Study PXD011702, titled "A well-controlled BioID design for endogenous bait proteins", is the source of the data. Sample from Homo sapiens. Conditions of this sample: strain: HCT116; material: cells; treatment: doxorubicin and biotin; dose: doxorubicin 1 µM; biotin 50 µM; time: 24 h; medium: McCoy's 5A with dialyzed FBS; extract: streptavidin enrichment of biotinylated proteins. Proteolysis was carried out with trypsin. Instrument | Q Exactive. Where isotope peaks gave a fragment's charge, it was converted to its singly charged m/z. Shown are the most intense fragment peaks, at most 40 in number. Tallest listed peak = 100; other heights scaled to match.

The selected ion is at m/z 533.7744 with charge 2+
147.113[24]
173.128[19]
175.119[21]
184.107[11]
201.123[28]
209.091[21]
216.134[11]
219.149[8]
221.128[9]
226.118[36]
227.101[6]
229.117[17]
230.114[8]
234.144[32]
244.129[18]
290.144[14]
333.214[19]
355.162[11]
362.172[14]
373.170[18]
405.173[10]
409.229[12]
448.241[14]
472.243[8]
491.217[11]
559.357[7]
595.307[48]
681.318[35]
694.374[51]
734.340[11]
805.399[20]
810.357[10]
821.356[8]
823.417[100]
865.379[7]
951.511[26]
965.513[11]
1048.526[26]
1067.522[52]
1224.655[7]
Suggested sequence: DKEVFDVSK
Probability: 99%
Elemental formula: C47H75N11O17; Mass error: +0.0 ppm; Intensity explained: 64%; Bonds covered: 8 of 8; Protein's organism: Homo sapiens; Residues the ladder does not order: none
Ion assignments: y1 at 147.113, EV-CO internal at 201.123, a2 at 216.134, b2-H2O at 226.118, b2-NH3 at 227.101, EV internal at 229.117, y2 at 234.144, b2 at 244.129, y3 at 333.214, b3-H2O at 355.162, VFD internal at 362.172, b3 at 373.170, y4 at 448.241, b4 at 472.243, EVFD internal at 491.217, y5 at 595.307, y6 at 694.374, b6 at 734.340, y7-H2O at 805.399, y7 at 823.417, y8 at 951.511